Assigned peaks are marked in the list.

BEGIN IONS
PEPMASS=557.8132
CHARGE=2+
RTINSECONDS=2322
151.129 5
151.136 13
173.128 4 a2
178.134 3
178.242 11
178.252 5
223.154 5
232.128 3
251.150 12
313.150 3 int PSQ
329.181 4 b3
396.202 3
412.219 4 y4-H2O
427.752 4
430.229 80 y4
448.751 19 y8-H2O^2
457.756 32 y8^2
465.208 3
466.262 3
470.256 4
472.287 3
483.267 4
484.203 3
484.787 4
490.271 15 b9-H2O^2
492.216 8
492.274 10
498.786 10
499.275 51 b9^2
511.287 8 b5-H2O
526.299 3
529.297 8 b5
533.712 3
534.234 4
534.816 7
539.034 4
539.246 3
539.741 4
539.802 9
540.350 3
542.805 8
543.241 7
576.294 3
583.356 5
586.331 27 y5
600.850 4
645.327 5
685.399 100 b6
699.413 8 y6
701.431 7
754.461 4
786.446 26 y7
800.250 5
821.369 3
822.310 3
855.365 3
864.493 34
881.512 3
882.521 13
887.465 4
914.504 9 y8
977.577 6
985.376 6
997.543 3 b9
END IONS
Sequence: SLQSLRPSQV (almost certain)
Molecular formula: C47H83N15O16
Calculated mass: 1113.6142 Da
Intensity explained: 59%
Cleavages seen: 6 of 9
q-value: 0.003
Protein match: WD repeat- and FYVE domain-containing protein 4 (WDFY4, Q6ZS81)
Taxon: Homo sapiens
Observed mass: 1113.612 Da
Stretches of unproven order: S1-L2, P7-Q9

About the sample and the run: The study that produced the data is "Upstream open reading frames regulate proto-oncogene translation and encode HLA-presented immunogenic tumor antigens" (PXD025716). The sample was prepared from Homo sapiens. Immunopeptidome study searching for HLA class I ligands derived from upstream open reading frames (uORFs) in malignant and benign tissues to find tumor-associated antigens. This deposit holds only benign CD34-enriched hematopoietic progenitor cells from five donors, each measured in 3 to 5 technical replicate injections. Sample conditions: material: CD34-enriched hematopoietic progenitor cells from mobilized blood; clinical group: benign (no hematological malignancy); extract: HLA class I peptides (W6/32 immunoaffinity); method: nano-LC-MS/MS, Orbitrap Fusion Lumos, CID, positive. The peptides were measured without protease digestion. Peptide fragmentation: CID.